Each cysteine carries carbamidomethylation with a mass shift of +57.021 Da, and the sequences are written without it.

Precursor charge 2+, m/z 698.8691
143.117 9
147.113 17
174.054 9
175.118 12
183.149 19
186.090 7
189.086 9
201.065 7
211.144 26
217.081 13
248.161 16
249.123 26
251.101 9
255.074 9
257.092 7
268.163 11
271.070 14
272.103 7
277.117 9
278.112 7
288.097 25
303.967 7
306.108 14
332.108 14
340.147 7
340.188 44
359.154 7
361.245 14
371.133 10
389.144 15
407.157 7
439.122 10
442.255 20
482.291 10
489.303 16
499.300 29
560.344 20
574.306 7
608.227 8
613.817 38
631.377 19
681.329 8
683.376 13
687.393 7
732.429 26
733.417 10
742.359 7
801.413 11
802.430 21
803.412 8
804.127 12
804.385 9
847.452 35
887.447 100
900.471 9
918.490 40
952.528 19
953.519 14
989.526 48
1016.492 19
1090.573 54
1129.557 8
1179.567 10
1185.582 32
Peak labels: {"a2+": 143.117, "y1+": 147.113, "b3+": 268.163, "y11++": 613.817, "y8+": 887.447, "y9+": 1016.492}
Peptide matches: {"GLPLEPGTQVEEK": 0.90}
Formula: C61H101N15O22; Calculated mass: 1395.7246 Da; Precursor mass error: -0.7 ppm; Explained intensity: 18%; Cleavages seen: 5 of 12; Protein's organism: Bos taurus; Observed mass: 1395.724 Da; Order taken from the database: G1-L2, P6-E12

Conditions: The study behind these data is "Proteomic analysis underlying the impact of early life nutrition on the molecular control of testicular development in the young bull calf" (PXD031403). This one is from Bos taurus. Peptides were generated by digestion with trypsin. Instrument and fragmentation method: Q Exactive, HCD.